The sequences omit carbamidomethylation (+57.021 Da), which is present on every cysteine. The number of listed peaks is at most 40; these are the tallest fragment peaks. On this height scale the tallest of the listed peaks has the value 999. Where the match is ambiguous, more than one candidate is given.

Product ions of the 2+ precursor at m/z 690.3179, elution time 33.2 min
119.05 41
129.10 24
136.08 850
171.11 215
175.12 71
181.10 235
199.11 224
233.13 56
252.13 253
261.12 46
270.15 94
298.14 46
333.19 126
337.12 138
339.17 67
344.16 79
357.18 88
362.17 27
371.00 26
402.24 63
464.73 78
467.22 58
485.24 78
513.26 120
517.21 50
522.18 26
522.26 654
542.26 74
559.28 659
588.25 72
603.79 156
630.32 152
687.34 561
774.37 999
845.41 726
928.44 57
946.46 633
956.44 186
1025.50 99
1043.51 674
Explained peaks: y(1) 175.12; y(3) 333.19; y(5) 559.28; y(6) 630.32; y(7) 687.34; y(8) 774.37; y(9) 845.41; y(10) 946.46; y(11) 1043.51; y(11)++ 522.26; y(12)++ 603.79; b(2) 337.12; y(5)-NH3 542.26; y(10)-H2O 928.44; y(10)-H2O++ 464.73; y(11)-H2O 1025.50; y(11)-H2O++ 513.26; b(4)-H2O 517.21; b(5)-H2O 588.25; internal PT-CO 171.11; internal PT-H2O 181.10; internal PT 199.11; internal YP-CO 233.13; internal PTA-H2O 252.13; internal YP 261.12; internal PTA 270.15; internal APE 298.14; internal YPT-H2O 344.16; internal PTAS 357.18; internal YPT 362.17; internal PTASGA 485.24; imm. Y 136.08
Interpretation: [+42.0106]-MYPTASGAPEASR [99%]
Molecular formula: C58H90N16O21S | Mass error: +1.8 ppm | Intensity explained: 94% | Cleavages seen: 10 of 12 | Protein's organism: Homo sapiens | Neutral mass: 1378.621 Da | Stretches of unproven order: P9-E10, A11-S12

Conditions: Origin (species): Homo sapiens. Fragmentation mode: HCD.